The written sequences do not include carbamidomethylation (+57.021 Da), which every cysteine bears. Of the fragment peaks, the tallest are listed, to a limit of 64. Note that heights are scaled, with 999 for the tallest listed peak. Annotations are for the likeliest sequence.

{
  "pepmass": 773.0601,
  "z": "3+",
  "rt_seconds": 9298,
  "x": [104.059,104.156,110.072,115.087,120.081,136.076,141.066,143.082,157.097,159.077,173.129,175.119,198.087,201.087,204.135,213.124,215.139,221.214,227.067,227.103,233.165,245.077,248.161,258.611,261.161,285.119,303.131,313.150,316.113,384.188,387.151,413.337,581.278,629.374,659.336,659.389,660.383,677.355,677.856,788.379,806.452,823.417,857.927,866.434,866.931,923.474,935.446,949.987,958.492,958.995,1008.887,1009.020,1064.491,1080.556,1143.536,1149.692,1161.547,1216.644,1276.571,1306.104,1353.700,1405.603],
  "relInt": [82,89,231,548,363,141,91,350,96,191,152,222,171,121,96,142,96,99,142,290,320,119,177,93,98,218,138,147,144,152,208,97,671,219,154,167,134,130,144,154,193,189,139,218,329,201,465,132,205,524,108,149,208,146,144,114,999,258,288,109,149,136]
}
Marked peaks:
* 110.072 = Imm-H
* 136.076 = Imm-Y
* 141.066 = b2-H2O
* 159.077 = b2
* 175.119 = y1
* 198.087 = b3-H2O
* 285.119 = b4-H2O
* 303.131 = b4
* 384.188 = b5-H2O
* 629.374 = y5
* 677.355 = y11++
* 677.856 = y11++ isotope
* 857.927 = y15-NH3++
* 866.434 = y15++
* 866.931 = y15++ isotope
* 949.987 = y17-NH3++
* 958.492 = y17++
* 1216.644 = y10
* 1353.700 = y11
Proposed peptide: ASGSVALSYGAHSNLCINQLVR
Confidence: high
Other candidates: none found
Modified residues: only the fixed ones
Precursor mass error: -2.6 ppm
Cleavages seen: 8 of 21
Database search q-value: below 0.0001
Observed mass: 2316.158 Da

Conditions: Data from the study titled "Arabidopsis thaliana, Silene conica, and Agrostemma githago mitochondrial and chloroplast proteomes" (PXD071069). The sample: organism: Arabidopsis thaliana; strain: Col-0; material: purified chloroplasts from rosette leaves; time: about 9 weeks after sowing; medium: potting mix, short day (10 h light); extract: PreOmics iST lysis, S-trap tryptic digest. Proteins were proteolysed with trypsin. The peptide ions were fragmented by HCD; the mass spectrometer was Q Exactive HF.